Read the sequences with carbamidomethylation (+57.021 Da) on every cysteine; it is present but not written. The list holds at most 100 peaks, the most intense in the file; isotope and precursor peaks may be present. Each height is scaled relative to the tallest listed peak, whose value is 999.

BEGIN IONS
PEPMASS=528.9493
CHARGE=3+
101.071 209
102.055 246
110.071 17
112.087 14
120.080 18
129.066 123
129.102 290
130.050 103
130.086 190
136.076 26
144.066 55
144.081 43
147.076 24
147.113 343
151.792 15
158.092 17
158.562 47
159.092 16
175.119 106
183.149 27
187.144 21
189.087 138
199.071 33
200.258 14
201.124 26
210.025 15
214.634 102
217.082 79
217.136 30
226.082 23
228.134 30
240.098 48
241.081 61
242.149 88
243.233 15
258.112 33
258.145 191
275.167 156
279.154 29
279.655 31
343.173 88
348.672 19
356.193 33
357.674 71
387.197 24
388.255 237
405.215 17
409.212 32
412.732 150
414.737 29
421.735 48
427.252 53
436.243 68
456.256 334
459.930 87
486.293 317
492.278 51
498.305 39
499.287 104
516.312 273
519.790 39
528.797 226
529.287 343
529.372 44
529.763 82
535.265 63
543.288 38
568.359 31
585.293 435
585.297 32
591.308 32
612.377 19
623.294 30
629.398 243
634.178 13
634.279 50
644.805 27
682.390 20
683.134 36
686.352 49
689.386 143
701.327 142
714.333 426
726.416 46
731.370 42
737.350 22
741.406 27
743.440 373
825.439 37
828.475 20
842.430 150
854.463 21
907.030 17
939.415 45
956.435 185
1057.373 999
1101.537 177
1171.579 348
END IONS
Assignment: GRELEEQNLQLQK
Probability: 0.99
Mods: none | From protein: Cingulin (CGN, Q9P2M7) | Species: Homo sapiens | Measured neutral mass: 1583.826 Da
What each peak is:
147.113 y1 +K
275.167 y2 +Q
388.255 y3 +L
516.312 y4 +Q
629.398 y5 +L
743.440 y6 +N
686.352 y11++
343.173 b3 +GRE
456.256 b4 +L
585.297 b5 +E
714.333 b6 +E
357.674 b6++
956.435 b8 +QN
535.265 b9++ +L
129.102 y1-H2O
130.086 y1-NH3
258.145 y2-NH3
498.305 y4-H2O
499.287 y4-NH3
612.377 y5-NH3
726.416 y6-NH3
854.463 y7-NH3
348.672 b6-H2O++
939.415 b8-NH3
356.193 int(QNL)
101.071 immonium Q
102.055 immonium E
112.087 immonium R-NH3

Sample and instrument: The sample originates from Homo sapiens. Sample details: strain: HCT116; material: cells; treatment: DSP crosslinking; extract: immunoprecipitation, on-bead tryptic digest. Digestion enzyme: trypsin. What were the spectra measured on? Q Exactive Plus. Fragment m/z values are singly charged equivalents where a charge could be assigned, and as recorded otherwise.